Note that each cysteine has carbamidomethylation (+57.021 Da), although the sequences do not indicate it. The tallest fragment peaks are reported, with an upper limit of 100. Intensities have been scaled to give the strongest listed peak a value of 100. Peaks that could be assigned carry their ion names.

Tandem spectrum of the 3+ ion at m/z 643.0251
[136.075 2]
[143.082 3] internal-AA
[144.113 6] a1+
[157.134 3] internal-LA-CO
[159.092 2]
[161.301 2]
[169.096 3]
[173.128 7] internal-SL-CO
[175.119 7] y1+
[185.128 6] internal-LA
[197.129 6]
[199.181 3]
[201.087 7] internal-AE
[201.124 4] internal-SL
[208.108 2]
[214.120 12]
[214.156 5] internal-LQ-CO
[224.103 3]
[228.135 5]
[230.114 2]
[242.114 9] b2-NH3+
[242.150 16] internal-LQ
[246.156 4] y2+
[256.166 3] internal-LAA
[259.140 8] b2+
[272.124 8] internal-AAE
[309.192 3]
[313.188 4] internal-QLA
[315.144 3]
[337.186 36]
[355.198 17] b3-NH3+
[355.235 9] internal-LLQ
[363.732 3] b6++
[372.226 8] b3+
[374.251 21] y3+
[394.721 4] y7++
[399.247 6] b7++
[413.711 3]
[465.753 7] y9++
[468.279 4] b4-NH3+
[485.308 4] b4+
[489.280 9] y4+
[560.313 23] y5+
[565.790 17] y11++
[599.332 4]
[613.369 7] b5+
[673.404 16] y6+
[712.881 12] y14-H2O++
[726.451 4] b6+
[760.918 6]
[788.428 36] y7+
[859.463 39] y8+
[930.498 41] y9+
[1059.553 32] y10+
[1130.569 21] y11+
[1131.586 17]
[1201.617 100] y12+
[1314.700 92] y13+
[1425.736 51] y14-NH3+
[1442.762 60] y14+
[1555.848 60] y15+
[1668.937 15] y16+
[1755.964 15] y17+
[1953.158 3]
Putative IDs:
* K[+43.0058]SLLQLAAEAADLADKAR [possible, 55%]
* [+43.0058]-KSLLQLAAEAADLADKAR [unlikely, 35%]
Observed mass: 1926.053 Da

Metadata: The material is from Pseudomonas aeruginosa BWHPSA046. Sample conditions: strain: PAO1; material: total cell lysate; extract: streptavidin enrichment of desthiobiotin-clicked proteins. The proteins were cleaved with trypsin. Instrument = Q Exactive Plus. Where isotope peaks gave a fragment's charge, it was converted to its singly charged m/z.